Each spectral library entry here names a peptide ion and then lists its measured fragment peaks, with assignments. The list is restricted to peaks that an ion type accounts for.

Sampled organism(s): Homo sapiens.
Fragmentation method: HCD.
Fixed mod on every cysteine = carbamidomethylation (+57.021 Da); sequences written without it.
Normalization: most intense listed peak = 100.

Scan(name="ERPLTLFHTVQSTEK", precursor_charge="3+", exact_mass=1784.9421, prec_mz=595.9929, peakList=[(110.072, 65, "immonium H"), (120.082, 50, "immonium F"), (129.103, 35, "y1-18"), (130.087, 25, "y1-17"), (147.114, 39, "y1"), (240.135, 8, "b4-17^2"), (258.146, 9, "y2-18"), (269.126, 19, "b2-17"), (286.153, 25, "b2"), (456.235, 22, "y8-18^2"), (464.239, 20, "y4"), (465.239, 35, "y8^2"), (497.781, 20, "b8^2"), (539.298, 25, "b9-18^2"), (548.302, 19, "b9^2"), (588.833, 8, "b10-18^2"), (589.986, 100, "precursor-18^3"), (592.296, 9, "y5"), (652.860, 5, "b11-18^2"), (661.863, 15, "b11^2"), (662.365, 17, "b11^2+i"), (682.431, 16, "a6"), (691.364, 35, "y6"), (710.423, 49, "b6"), (741.912, 6, "y13-18^2"), (750.911, 16, "y13^2"), (755.904, 6, "b13^2"), (792.415, 68, "y7"), (820.423, 17, "b14^2"), (829.499, 27, "a7"), (857.494, 84, "b7"), (911.459, 6, "y8-18"), (929.469, 31, "y8")])
ID confidence: firm

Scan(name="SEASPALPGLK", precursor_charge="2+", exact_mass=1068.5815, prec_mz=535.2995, peakList=[(129.103, 12, "y1-18"), (130.086, 3, "y1-17"), (131.082, 2, "int(AS-28)"), (141.102, 3, "int(PA-28)"), (147.113, 5, "y1"), (155.082, 7, "int(PG)"), (159.077, 9, "int(AS)"), (169.098, 7, "int(PA)"), (185.093, 2, "int(SP)"), (189.087, 55, "a2"), (199.072, 2, "b2-18"), (217.082, 82, "b2"), (238.119, 2, "int(ASP-18)"), (256.129, 5, "int(ASP)"), (260.198, 3, "y2"), (268.166, 10, "int(LPG)"), (270.109, 6, "b3-18"), (282.182, 5, "int(PAL)"), (288.120, 26, "b3"), (317.219, 5, "y3"), (327.167, 5, "int(ASPA)"), (348.227, 22, "y7^2"), (357.142, 5, "b4-18"), (369.214, 3, "int(SPAL)"), (375.152, 6, "b4"), (396.262, 6, "y4-18"), (414.272, 100, "y4"), (418.257, 4, "y9-18^2"), (436.257, 2, "int(PALPG)"), (527.356, 13, "y5"), (549.342, 6, "int(PALPGL)"), (598.393, 10, "y6"), (695.447, 78, "y7"), (782.478, 28, "y8"), (835.505, 5, "y9-18"), (853.515, 43, "y9")])
ID confidence: firm